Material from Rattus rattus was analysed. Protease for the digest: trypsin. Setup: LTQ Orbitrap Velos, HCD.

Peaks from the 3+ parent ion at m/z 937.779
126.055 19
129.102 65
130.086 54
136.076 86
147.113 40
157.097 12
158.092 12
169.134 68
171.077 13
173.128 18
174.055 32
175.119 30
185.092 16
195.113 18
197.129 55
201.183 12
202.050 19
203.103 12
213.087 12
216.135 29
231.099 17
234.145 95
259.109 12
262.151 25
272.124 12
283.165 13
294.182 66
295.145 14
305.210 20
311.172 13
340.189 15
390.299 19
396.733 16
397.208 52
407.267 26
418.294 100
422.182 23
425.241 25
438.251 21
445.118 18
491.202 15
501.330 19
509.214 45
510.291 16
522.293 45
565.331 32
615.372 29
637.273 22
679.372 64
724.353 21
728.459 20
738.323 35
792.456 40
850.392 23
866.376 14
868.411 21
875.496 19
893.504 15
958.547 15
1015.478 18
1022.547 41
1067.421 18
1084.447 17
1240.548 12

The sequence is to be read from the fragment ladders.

From precursor m/z 937.779 and charge 3+, the neutral mass comes to 2810.315 Da.

y series read C-terminus first; origin at water plus a proton (19.018):
y1 175.119: +156.101 = R
y2 262.151: +87.032 = S
y3 422.182: +160.031 = C(+57.02)
y4 509.214: +87.032 = S
y5 637.273: +128.059 = Q
y6 738.323: +101.050 = T
y7 866.376: +128.053 = Q
y 1084.447: +218.071 = a mass that would fit A + M(+15.99), or M + S
y 1240.548: +156.101 = a mass that would fit R, or G + V
Subtract the last y ion from the whole peptide (MH+): 1570.77 = a stretch of undetermined residues

The b series is read from the N-terminus and starts from a proton (1.007):
b1 418.294: +417.287 = L/I with the terminal +304.21
b2 565.331: +147.037 = M(+15.99)
b3 679.372: +114.041 = N
b4 792.456: +113.084 = L/I
b5 893.504: +101.048 = T
b6 1022.547: +129.043 = E

b 1022.547 plus y 1240.548 differs from the neutral mass plus two protons by 549.23 = a stretch of undetermined residues

Sequence with mass gaps: (+304.21)-LM(+15.99)NLTE(549.23 Da)(156.101 Da)(218.071 Da)QTQSC(+57.02)SR. L is written for L/I.

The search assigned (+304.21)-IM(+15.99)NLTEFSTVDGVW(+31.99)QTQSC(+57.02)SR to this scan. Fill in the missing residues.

- FSTVD: calculated 549.243, observed 549.23
- GV: calculated 156.090, observed 156.101
- W(+31.99): calculated 218.069, observed 218.071
Peptide mass: 2810.316 Da (calculated).

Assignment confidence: good
Ion assignments: y1 at 175.119, y2 at 262.151, y3 at 422.182, y4 at 509.214, y5 at 637.273, y6 at 738.323, y7 at 866.376, y8 at 1084.447, y10 at 1240.548, b1 at 418.294, b2 at 565.331, b3 at 679.372, b4 at 792.456, b5 at 893.504, b6 at 1022.547, y1-NH3 at 158.092, y4-H2O at 491.202, y8-NH3 at 1067.421, b2-CH4SO at 501.330, b3-CH4SO at 615.372, b4-CH4SO at 728.459, b5-H2O at 875.496, b6-CH4SO at 958.547, a1 at 390.299, internal VDG at 272.124, intact tag at 305.210